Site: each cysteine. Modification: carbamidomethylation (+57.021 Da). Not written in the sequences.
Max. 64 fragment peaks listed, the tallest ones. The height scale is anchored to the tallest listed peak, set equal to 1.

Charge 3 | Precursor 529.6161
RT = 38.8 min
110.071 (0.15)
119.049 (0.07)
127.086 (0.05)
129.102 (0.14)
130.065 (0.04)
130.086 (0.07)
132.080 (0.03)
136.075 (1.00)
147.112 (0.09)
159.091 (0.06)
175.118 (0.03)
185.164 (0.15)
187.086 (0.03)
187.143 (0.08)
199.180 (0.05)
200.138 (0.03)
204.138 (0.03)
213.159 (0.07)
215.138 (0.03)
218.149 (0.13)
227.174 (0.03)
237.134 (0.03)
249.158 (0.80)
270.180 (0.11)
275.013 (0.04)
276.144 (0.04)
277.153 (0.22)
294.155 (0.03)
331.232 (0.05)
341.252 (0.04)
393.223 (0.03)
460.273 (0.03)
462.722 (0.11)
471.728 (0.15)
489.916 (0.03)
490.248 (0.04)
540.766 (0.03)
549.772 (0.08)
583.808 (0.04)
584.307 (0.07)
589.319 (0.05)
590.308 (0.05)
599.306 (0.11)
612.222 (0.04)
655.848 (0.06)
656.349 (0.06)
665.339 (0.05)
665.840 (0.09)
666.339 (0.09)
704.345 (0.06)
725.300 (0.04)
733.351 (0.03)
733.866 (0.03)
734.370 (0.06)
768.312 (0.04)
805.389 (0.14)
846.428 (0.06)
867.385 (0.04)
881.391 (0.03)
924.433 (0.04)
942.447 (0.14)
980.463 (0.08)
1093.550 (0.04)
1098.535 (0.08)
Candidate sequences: {"YLIVGVHTDEEIAK": 0.99}
PTMs: none
Precursor error: -5.5 ppm
Organism: Homo sapiens
Measured neutral mass: 1585.826 Da
Order not shown by the fragments: Y1-L2, G5-V6
Fragment matches:
m/z 110.071: immonium H
m/z 129.102: y(1)-H2O
m/z 130.086: y(1)-NH3
m/z 136.075: immonium Y
m/z 147.112: y(1)
m/z 185.164: internal IV-CO
m/z 199.180: internal LI-CO
m/z 200.138: y(2)-H2O
m/z 213.159: internal IV
m/z 218.149: y(2)
m/z 227.174: internal LI
m/z 237.134: internal VH
m/z 249.158: a(2)
m/z 270.180: internal IVG
m/z 277.153: b(2)
m/z 294.155: internal GVH
m/z 331.232: y(3)
m/z 393.223: internal VGVH
m/z 460.273: y(4)
m/z 462.722: y(8)-H2O^2
m/z 471.728: y(8)^2
m/z 540.766: y(10)-H2O^2
m/z 549.772: y(10)^2
m/z 589.319: y(5)
m/z 599.306: y(11)^2
m/z 655.848: y(12)^2
m/z 656.349: y(12)^2 iso1
m/z 704.345: y(6)
m/z 805.389: y(7)
m/z 924.433: y(8)-H2O
m/z 942.447: y(8)
m/z 1098.535: y(10)

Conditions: The sample was taken from Homo sapiens. For these spectra the fragmentation method was HCD.